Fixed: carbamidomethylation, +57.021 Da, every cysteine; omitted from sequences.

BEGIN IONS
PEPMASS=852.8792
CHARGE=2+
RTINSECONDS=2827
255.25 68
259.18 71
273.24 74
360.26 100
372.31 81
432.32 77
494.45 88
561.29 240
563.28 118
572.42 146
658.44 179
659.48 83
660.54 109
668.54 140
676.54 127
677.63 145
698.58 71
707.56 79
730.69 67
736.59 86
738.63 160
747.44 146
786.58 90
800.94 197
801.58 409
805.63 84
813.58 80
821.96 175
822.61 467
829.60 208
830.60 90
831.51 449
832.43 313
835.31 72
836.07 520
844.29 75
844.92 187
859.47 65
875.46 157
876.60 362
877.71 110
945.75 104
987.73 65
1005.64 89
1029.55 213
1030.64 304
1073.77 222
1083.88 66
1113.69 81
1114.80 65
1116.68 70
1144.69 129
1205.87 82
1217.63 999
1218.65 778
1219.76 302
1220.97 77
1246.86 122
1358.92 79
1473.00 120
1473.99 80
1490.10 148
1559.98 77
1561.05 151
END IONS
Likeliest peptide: no reliable match

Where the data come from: Sample organism: Mus musculus. Proteins were cut into peptides with trypsin. Spectra from LTQ Orbitrap Elite, fragmentation method CID. Fragment m/z values are accurate only to about 0.5.